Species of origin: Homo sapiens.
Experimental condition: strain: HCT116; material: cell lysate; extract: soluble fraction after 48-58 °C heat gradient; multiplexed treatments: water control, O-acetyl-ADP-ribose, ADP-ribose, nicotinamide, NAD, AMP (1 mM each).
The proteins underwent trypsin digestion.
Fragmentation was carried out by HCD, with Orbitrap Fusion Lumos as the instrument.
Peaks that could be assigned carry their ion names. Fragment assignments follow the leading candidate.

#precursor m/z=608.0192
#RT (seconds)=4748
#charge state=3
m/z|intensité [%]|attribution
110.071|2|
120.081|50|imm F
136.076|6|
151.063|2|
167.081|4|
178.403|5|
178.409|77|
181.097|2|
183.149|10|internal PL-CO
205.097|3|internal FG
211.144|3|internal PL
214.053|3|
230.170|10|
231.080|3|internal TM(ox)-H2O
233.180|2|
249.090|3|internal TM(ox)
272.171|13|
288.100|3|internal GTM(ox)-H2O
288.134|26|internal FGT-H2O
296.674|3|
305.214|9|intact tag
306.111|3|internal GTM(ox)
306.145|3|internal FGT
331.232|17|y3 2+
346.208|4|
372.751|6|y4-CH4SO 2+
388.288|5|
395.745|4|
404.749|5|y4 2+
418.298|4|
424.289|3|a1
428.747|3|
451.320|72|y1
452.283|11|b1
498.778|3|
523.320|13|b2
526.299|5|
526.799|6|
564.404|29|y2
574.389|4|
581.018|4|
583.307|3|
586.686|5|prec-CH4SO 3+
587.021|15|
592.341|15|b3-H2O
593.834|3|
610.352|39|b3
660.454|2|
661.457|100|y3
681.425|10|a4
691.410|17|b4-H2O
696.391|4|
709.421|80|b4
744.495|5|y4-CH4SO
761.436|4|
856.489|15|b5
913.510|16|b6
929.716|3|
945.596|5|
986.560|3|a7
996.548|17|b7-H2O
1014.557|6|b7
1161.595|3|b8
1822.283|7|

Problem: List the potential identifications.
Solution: {"(tmtpro)-FASVFGTM(ox)PLK(tmtpro)": "99%"}

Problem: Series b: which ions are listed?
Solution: b1, b2, b3, b4, b5, b6, b7 and b8.

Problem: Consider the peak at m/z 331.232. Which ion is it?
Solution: Ion y3 2+ is the peak at m/z 331.232: the last 3 residues (PLK), charge 2+.

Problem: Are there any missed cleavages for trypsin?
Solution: Count: 0.

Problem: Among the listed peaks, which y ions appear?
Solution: y1, y2, y3 and y4.